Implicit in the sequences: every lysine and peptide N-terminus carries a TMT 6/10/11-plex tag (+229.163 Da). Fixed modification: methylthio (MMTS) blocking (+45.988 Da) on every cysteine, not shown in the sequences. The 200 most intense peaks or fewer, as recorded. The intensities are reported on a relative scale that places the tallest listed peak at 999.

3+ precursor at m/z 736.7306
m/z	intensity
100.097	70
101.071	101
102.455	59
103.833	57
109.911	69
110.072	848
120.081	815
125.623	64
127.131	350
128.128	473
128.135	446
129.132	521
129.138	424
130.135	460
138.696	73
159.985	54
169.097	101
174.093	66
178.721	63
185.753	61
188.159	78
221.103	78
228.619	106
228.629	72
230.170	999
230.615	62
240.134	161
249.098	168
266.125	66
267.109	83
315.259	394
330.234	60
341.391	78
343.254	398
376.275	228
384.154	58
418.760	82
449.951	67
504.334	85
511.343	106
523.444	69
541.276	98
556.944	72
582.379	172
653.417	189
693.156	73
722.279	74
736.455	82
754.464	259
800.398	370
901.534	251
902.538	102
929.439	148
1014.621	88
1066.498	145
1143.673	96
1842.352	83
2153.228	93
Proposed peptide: IPAAATFIQHECFQK, high
Molecular formula: C95[13C]8H160N22[15N]2O25S2; Calculated mass: 2207.1637 Da; Precursor error: +2.8 ppm; Bond coverage: 12 of 14; Protein match: Plakophilin-2 (PKP2, A0A5F9CBV1); Residues: 306-320; Taxon: Oryctolagus cuniculus; Precursor neutral mass: 2207.170 Da; Order not fixed by the main ion series: P2-A3, C12-F13
Fragment ions:
101.07	Q immonium
110.07	H immonium
120.08	F immonium
127.13	tag reporter
128.13	tag reporter
128.14	tag reporter
129.13	tag reporter
129.14	tag reporter
130.14	tag reporter
169.10	PA internal
230.17	tag ion
240.13	PAA internal
249.10	HE-H2O internal
266.13	QH internal
267.11	HE internal
315.26	a1
343.25	b1
376.28	y1
504.33	y2
511.34	b3
582.38	b4
653.42	b5
754.46	b6
800.40	y4
901.53	b7
902.54	b7 isotope
929.44	y5
1014.62	b8
1066.50	y6

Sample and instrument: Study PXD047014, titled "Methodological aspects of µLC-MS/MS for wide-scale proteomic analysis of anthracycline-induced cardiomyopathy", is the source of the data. Source organism: Oryctolagus cuniculus. The study tests whether microflow LC-MS/MS can replace nanoflow LC-MS/MS for deep TMT-based proteomics, applied to rabbit left ventricular myocardium from severe daunorubicin-induced cardiomyopathy. Three daunorubicin-treated and three saline control rabbits were TMT-labelled, pooled, and analysed after 1D or 2D (high-pH fractionation) separation. Proteins were digested with trypsin. Instrument: Q Exactive; fragmentation: HCD.